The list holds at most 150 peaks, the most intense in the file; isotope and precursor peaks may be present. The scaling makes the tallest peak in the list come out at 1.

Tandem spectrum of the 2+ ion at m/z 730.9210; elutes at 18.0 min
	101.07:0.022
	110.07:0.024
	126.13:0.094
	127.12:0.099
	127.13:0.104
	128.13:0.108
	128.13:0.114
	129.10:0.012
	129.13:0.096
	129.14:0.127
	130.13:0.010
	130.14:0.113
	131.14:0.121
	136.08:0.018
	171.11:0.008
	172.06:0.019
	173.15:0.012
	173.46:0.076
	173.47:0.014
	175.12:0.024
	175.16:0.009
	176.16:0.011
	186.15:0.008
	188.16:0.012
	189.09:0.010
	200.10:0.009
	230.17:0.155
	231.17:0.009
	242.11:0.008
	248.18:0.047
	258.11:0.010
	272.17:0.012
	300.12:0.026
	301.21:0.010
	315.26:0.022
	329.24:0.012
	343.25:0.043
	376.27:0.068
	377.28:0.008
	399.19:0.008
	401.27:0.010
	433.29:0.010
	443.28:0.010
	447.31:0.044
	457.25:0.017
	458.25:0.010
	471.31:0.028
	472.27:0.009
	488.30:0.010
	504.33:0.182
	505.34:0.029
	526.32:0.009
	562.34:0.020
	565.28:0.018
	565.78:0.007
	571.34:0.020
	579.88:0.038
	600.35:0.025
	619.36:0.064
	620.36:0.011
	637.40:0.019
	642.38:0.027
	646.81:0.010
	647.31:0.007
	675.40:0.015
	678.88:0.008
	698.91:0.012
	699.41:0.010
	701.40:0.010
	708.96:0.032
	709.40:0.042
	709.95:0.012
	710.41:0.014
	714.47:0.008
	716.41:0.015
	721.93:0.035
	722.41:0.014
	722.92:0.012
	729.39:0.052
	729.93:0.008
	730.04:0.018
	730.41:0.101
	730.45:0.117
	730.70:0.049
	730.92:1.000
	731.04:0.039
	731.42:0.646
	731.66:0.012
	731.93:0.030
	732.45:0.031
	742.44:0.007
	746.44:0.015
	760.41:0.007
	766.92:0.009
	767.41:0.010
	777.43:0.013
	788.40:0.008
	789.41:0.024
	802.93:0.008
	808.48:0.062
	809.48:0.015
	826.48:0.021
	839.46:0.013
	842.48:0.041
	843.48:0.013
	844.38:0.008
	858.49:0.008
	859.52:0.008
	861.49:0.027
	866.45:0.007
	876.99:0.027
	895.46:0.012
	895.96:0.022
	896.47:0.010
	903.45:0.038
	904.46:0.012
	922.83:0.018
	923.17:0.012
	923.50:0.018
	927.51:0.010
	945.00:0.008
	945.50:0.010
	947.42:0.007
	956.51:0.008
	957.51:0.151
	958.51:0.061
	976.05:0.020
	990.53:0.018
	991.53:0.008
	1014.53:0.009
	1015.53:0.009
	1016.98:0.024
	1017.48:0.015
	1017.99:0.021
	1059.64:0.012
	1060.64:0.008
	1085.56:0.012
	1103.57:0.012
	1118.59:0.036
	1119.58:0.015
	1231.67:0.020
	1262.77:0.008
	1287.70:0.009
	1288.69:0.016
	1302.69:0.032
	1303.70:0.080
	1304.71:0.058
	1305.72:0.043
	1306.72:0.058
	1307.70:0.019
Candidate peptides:
* [+229.1629]-LQEELDGAK[+229.1629], 0.99
Calculated mass: 1459.8288 Da; Cleavages seen: 7 of 8; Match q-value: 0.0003; Source protein: V-SNARE coiled-coil homology domain-containing protein (CTHT_0014800, G0S1U0)
Identified fragments:
ion	m/z
immonium Q	101.07
tag reporter	126.13
tag reporter	127.12
tag reporter	127.13
tag reporter	128.13
tag reporter	128.13
tag reporter	129.13
tag reporter	129.14
tag reporter	130.13
tag reporter	130.14
tag reporter	131.14
whole tag	230.17
whole tag 13C	231.17
a1	315.26
b1	343.25
y1	376.27
y1 13C	377.28
y2	447.31
b2	471.31
y3	504.33
y3 13C	505.34
b3	600.35
y4	619.36
y4 13C	620.36
precursor-NH3²⁺	722.41
precursor²⁺	730.92
precursor²⁺ 13C	731.42
precursor²⁺ 13C2	731.93
b5	842.48
b5 13C	843.48
y6	861.49
b6	957.51
b6 13C	958.51
y7	990.53
y7 13C	991.53
b7	1014.53
b7 13C	1015.53
b8	1085.56
y8	1118.59
y8 13C	1119.58

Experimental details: Source species: Thermochaetoides thermophila. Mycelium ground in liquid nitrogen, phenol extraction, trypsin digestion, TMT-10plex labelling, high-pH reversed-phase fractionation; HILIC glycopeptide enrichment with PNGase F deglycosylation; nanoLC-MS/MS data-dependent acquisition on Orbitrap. The peptides come from proteins digested with trypsin. Fragmentation by HCD; spectra measured on Q Exactive Plus.